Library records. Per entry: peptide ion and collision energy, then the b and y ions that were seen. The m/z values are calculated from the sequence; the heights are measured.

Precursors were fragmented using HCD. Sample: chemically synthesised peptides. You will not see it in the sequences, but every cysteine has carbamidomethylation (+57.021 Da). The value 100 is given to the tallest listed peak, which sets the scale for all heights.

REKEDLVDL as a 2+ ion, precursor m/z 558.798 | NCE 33
132.102|24% y1
247.129|62% y2
272.148|1% b4++
286.151|8% b2
329.661|31% b5++
346.197|5% y3
386.203|52% b6++
414.246|11% b3
435.738|24% b7++
493.251|76% b8++
543.289|20% b4
658.315|100% b5
771.400|78% b6
870.468|57% b7
985.495|26% b8

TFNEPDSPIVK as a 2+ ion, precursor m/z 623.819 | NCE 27
147.113|8% y1
246.181|4% y2
249.123|32% b2
363.166|15% b3
378.219|8% y7++
456.318|9% y4
492.209|16% b4
499.761|3% y9++
543.350|14% y5
573.295|2% y10++
658.377|5% y6
755.430|100% y7
884.472|14% y8
998.515|48% y9

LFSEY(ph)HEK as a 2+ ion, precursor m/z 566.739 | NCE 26
147.113|2% y1
261.160|24% b2
276.155|1% y2
348.192|3% b3
413.214|2% y3
436.663|20% y6++
510.197|38% y7++
656.244|8% y4
785.287|8% y5
857.323|2% b6
872.319|100% y6
986.366|2% b7
1019.387|13% y7

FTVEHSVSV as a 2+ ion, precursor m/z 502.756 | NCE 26
118.086|31% y1
205.118|100% y2
249.123|41% b2
304.187|1% y3
351.166|6% b6++
378.698|3% y7++
391.219|1% y4
400.701|4% b7++
429.222|3% y8++
444.217|13% b8++
477.234|1% b4
528.278|11% y5
614.293|9% b5
657.320|14% y6
701.325|19% b6
756.389|62% y7
800.394|36% b7
857.436|31% y8
887.426|27% b8

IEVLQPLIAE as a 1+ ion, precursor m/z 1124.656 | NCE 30
148.060|6% y1
219.098|6% y2
243.134|66% b2
332.182|15% y3
342.202|92% b3
445.266|4% y4
455.286|26% b4
542.318|100% y5
583.345|18% b5
670.377|7% y6
680.398|10% b6
793.482|13% b7
906.566|5% b8
977.603|3% b9

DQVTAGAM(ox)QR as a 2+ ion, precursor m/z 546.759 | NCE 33
175.119|2% y1
244.093|100% b2
303.178|2% y2
325.158|2% y6++
343.161|13% b3
375.682|1% y7++
444.209|4% b4
450.213|4% y3
521.250|4% y4
578.271|34% y5
649.309|30% y6
750.356|66% y7
849.425|27% y8